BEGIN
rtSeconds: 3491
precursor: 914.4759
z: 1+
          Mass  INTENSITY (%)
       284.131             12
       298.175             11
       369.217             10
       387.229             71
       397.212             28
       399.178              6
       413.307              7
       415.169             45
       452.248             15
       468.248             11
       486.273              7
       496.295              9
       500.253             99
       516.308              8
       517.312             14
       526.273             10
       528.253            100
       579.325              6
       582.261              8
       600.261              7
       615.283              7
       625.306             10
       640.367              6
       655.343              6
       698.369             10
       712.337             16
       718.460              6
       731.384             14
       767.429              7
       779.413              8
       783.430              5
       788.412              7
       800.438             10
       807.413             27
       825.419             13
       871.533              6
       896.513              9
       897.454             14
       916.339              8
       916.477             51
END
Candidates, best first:
1) MPADLPSLA (prob. 0.99)
Modified residues: none
Formula: C40H67N9O13S
Calculated monoisotopic mass: 913.4579 Da
Source protein: Albumin (ALB, P02768)
Protein positions: 322-330
Species: Homo sapiens
Fragment ions:
284.131,int(PAD)
298.175,int(LPS)
369.217,y4-H2O
387.229,y4
397.212,int(PADL)
415.169,b4
500.253,a5
528.253,b5
625.306,b6
712.337,b7
783.430,y8
807.413,b8-H2O
825.419,b8
897.454,parent-NH3

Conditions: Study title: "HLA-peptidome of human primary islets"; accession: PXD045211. Organism(s): Homo sapiens. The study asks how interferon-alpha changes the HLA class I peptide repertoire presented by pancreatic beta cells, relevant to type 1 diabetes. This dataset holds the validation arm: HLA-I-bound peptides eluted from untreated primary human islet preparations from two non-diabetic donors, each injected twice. Conditions of this sample: material: pancreatic islets; clinical group: non-diabetic donor; treatment: none (untreated); extract: HLA class I-bound peptides (W6/32 immunoprecipitation). Note that the peptides were measured with no protease digestion. The instrument in this experiment was timsTOF SCP.